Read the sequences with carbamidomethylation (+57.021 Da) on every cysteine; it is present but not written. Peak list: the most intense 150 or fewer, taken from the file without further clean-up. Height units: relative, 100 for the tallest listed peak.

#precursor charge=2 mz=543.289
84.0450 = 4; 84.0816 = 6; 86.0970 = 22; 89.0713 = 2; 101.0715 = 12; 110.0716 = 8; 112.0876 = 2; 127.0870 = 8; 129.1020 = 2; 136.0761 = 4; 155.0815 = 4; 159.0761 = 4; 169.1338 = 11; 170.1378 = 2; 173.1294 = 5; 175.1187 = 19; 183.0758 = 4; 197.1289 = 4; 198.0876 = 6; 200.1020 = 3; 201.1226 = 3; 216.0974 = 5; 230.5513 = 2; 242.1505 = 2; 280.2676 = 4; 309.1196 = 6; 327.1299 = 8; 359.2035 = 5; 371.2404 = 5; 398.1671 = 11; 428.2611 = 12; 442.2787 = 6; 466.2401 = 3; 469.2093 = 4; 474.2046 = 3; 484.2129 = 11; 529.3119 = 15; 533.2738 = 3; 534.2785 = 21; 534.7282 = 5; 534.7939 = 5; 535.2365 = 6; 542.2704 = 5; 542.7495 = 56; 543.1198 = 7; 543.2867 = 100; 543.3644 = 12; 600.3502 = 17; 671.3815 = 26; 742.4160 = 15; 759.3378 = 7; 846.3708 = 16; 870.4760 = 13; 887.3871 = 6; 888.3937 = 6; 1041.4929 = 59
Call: QSQAAASAPVR [firm]
Modifications: none | Share of listed intensity explained: 50% | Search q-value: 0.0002 | Neutral mass: 1084.563 Da
Assigned peaks: 84.0450 is imm(Q-NH3), 101.0715 is a1, 112.0876 is imm(R-NH3), 159.0761 is int(AS), 169.1338 is int(PV-CO), 170.1378 is int(PV-CO) isotope, 175.1187 is y1, 197.1289 is int(PV), 198.0876 is b2-H2O, 200.1020 is int(QA), 216.0974 is b2, 327.1299 is b3-NH3, 371.2404 is y3, 398.1671 is b4-NH3, 442.2787 is y4, 469.2093 is b5-NH3, 529.3119 is y5, 534.2785 is parent-H2O^2+, 543.2867 is parent^2+, 600.3502 is y6, 671.3815 is y7, 742.4160 is y8, 870.4760 is y9

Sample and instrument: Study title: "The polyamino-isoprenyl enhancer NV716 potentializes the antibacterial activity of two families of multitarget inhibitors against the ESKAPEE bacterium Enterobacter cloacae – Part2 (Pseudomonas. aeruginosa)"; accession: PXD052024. The analysed material came from Pseudomonas aeruginosa BWHPSA046. Proteolysis: trypsin. Instrument = Q Exactive Plus. Peaks come from MaxQuant's processed lists, in which most multiply charged fragments are given as 1+.